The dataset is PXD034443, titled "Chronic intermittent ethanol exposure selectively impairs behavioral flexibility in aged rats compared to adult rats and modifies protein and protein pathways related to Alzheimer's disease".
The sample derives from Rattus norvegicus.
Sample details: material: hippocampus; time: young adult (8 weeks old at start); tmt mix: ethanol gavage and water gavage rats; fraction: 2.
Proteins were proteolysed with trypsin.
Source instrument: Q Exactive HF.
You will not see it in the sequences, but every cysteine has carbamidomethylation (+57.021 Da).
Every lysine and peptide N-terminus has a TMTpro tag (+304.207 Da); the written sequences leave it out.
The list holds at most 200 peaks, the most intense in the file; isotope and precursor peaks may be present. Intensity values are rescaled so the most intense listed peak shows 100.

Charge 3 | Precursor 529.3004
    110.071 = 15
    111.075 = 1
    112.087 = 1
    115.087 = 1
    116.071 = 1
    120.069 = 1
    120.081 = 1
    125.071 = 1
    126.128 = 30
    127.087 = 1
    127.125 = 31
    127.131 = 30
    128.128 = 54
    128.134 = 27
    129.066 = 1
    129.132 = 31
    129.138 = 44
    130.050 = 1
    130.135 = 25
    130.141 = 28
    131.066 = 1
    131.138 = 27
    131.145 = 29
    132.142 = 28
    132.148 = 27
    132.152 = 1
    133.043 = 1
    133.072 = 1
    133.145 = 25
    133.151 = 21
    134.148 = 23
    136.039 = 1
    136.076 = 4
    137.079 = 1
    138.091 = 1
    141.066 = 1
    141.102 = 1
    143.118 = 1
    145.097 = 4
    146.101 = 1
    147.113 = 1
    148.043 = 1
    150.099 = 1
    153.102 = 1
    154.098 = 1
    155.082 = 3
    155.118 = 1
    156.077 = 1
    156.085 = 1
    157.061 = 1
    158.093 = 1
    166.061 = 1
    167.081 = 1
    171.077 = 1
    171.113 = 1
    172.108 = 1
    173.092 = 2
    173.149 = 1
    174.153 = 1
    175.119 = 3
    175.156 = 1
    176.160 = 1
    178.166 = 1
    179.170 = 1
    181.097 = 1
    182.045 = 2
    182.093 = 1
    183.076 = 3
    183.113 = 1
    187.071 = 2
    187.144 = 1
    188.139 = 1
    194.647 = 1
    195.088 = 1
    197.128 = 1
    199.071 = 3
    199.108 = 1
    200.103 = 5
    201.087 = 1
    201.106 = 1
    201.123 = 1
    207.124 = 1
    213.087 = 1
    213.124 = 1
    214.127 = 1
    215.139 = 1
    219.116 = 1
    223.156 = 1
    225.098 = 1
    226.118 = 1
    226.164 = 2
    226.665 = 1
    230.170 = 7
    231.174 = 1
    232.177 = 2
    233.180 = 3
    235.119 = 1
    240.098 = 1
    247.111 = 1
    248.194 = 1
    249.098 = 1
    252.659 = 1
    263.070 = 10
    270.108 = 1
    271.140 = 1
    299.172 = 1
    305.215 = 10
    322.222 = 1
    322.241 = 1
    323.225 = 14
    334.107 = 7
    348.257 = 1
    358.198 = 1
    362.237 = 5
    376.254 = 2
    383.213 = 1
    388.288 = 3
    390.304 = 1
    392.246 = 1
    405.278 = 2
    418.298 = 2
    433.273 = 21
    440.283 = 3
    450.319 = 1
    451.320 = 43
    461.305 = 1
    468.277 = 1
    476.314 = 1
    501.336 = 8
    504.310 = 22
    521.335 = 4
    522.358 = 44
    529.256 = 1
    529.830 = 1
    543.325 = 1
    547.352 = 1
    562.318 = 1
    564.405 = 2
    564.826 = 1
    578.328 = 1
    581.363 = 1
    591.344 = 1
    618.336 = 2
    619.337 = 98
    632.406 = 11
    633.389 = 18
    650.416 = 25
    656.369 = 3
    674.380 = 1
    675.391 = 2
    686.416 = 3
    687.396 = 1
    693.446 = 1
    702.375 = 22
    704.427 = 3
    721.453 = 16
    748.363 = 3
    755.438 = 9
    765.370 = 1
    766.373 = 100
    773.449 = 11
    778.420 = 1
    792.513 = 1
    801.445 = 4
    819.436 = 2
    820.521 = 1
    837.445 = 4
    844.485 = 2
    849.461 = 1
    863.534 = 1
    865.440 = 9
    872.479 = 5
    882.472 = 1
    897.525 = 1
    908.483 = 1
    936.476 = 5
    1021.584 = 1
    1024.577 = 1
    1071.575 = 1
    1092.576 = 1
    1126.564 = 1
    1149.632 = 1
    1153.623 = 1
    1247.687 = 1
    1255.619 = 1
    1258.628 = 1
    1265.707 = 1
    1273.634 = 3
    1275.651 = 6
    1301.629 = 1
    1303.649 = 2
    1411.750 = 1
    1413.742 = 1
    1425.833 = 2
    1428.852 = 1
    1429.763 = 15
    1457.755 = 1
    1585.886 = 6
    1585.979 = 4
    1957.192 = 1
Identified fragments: [(451.32, "y1 +K"), (226.16, "y1 2+"), (522.36, "y2 +A"), (650.42, "y3 +Q"), (721.45, "y4 +A"), (820.52, "y5 +V"), (1153.62, "y8 +ADM(ox)"), (362.24, "b1 +G"), (433.27, "b2 +A"), (504.31, "b3 +A"), (619.34, "b4 +D"), (766.37, "b5 +M(ox)"), (865.44, "b6 +V"), (936.48, "b7 +A"), (632.41, "y3-H2O"), (633.39, "y3-NH3"), (704.43, "y4-NH3"), (702.38, "b5-CH4SO"), (748.36, "b5-H2O"), (801.45, "b6-CH4SO"), (872.48, "b7-CH4SO"), (1071.58, "b9-CH4SO"), (405.28, "a2"), (476.31, "a3"), (591.34, "a4"), (837.45, "a6"), (908.48, "a7"), (1585.89, "parent"), (143.12, "VA-CO internal"), (171.11, "VA internal"), (172.11, "AQ-CO internal"), (187.07, "AD internal"), (200.10, "AQ internal"), (219.12, "M(ox)V-CO internal"), (247.11, "M(ox)V internal"), (263.07, "DM(ox) internal"), (271.14, "AQA internal"), (299.17, "VAQ internal"), (334.11, "ADM(ox) internal"), (305.22, "cleaved tag"), (126.13, "reporter ion"), (127.13, "reporter ion"), (127.13, "reporter ion"), (128.13, "reporter ion"), (128.13, "reporter ion"), (129.13, "reporter ion"), (129.14, "reporter ion"), (130.14, "reporter ion"), (130.14, "reporter ion"), (131.14, "reporter ion"), (131.15, "reporter ion"), (132.14, "reporter ion"), (132.15, "reporter ion"), (132.15, "reporter ion"), (133.15, "reporter ion"), (133.15, "reporter ion"), (134.15, "reporter ion"), (201.11, "AQ internal 13C"), (226.67, "y1 2+ 13C")]
Best hit: GAADM(ox)VAQAK
Confidence in the match: very strong, 99%
Other candidates: -
Molecular formula: C55[13C]14H118N14[15N]4O21S; Matched intensity: 82%; Backbone bonds with an ion: 9 of 9; Protein match: Dihydropyrimidinase-related protein 4 (Dpysl4, Q62951); Location: 251-260; Organism: Rattus norvegicus; Measured neutral mass: 1584.879 Da